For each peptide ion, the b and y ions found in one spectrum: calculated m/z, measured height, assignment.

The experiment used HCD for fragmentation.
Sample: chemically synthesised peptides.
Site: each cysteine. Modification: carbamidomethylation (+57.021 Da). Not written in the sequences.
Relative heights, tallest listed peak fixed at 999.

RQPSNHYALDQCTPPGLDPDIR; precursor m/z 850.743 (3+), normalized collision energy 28
175.119 90 y1
285.167 60 b2
288.203 669 y2
360.680 140 b6(2+)
441.738 60 y8(2+)
442.212 190 b7(2+)
477.731 400 b8(2+)
490.264 599 y9(2+)
500.283 649 y4
534.273 110 b9(2+)
583.295 110 b5
591.786 450 b10(2+)
615.310 60 y5
655.815 340 b11(2+)
720.354 210 b6
735.831 250 b12(2+)
785.415 80 y7
786.355 240 b13(2+)
834.881 40 b14(2+)
882.468 300 y8
954.454 120 b8
968.460 30 b17(2+)
979.521 999 y9
1025.974 120 b18(2+)
1067.538 90 b9
1080.568 190 y10
1132.013 50 b20(2+)
1182.565 210 b10
1240.599 90 y11
1310.624 80 b11
1368.658 50 y12
1483.685 80 y13
1571.702 140 b13
1667.806 30 y15

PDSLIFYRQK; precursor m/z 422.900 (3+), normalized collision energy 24
147.113 70 y1
213.087 140 b2
275.171 10 y2
297.672 50 y4(2+)
300.119 100 b3
371.206 190 y5(2+)
413.203 330 b4
427.748 180 y6(2+)
431.272 100 y3
484.290 70 y7(2+)
496.764 20 b8(2+)
526.287 150 b5
527.806 430 y8(2+)
560.793 20 b9(2+)
585.319 999 y9(2+)
594.336 360 y4
673.356 20 b6
741.404 470 y5
854.488 120 y6

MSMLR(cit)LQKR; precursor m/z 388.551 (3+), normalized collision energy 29
175.119 200 y1
219.080 490 b2
272.682 80 y4(2+)
303.214 130 y2
350.120 20 b3
351.224 70 y5(2+)
407.767 230 y6(2+)
431.272 330 y3
473.287 170 y7(2+)
516.803 450 y8(2+)
544.357 999 y4
701.442 220 y5
814.526 240 y6

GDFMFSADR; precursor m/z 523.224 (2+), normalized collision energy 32
173.056 40 b2
175.119 140 y1
290.146 20 y2
320.124 300 b3
361.183 70 y3
448.215 400 y4
451.165 20 b4
595.283 999 y5
726.324 420 y6
873.392 80 y7

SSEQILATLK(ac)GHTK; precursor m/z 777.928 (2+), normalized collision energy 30
147.113 40 y1
175.071 50 b2
248.160 70 y2
304.114 90 b3
385.219 60 y3
432.173 460 b4
442.241 210 y4
505.803 20 y9(2+)
545.257 270 b5
562.345 10 y10(2+)
612.346 190 y5
626.375 60 y11(2+)
658.341 90 b6
690.896 40 y12(2+)
725.430 180 y6
729.378 40 b7
734.412 30 y13(2+)
826.478 470 y7
830.425 20 b8
897.515 779 y8
1010.599 999 y9
1123.683 330 y10
1251.742 50 y11
1307.695 20 b12
1380.785 10 y12

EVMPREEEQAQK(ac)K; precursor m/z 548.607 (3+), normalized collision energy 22
147.113 20 y1
229.118 80 b2
258.661 20 y4(2+)
317.218 20 y2
322.690 40 y5(2+)
360.159 20 b3
387.211 20 y6(2+)
445.277 80 y3
500.724 10 b8(2+)
516.314 200 y4
594.304 50 y9(2+)
642.831 999 y10(2+)
644.373 100 y5
708.351 500 y11(2+)
757.885 10 y12(2+)
773.415 20 y6

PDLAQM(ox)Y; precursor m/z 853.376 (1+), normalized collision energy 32
182.081 130 y1
213.087 809 b2
326.171 999 b3
329.117 470 y2
397.208 659 b4
457.175 200 y3
525.267 500 b5
528.212 80 y4
641.296 30 y5
672.302 130 b6

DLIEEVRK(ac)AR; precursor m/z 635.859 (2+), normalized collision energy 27
175.119 130 y1
229.118 120 b2
336.219 160 y5(2+)
342.202 40 b3
400.741 170 y6(2+)
416.262 40 y3
471.245 30 b4
513.285 80 b8(2+)
578.346 999 y9(2+)
1025.563 90 b8
1096.600 110 b9

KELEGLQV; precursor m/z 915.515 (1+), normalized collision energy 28
246.145 140 y2
258.145 120 b2
371.229 140 b3
500.271 320 b4
545.293 70 y5
557.293 200 b5
658.377 110 y6
670.377 999 b6
798.436 679 b7

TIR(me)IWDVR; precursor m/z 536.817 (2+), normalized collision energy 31
175.119 60 y1
215.139 20 b2
274.187 999 y2
575.294 10 y4
688.378 20 y5
799.446 869 b6
858.494 10 y6
898.515 20 b7

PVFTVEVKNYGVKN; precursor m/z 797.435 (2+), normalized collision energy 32
133.061 119 y1
197.128 999 b2
261.156 660 y2
344.197 390 b3
417.246 102 y4
445.245 288 b4
544.313 85 b5
580.309 85 y5
673.356 237 b6
694.352 220 y6
699.375 169 y12(2+)
772.424 135 b7
822.447 203 y7
921.515 169 y8
1050.558 288 y9
1149.626 186 y10
1234.647 85 b11
1250.674 254 y11
1397.742 220 y12

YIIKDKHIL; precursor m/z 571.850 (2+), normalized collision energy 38
132.102 80 y1
245.186 180 y2
277.155 999 b2
377.235 160 y6(2+)
382.245 569 y3
390.239 70 b3
433.777 170 y7(2+)
449.761 100 b7(2+)
490.319 50 y8(2+)
506.303 40 b8(2+)
510.340 230 y4
625.367 270 y5
633.361 200 b5
753.462 599 y6
761.456 70 b6
866.546 440 y7
898.515 60 b7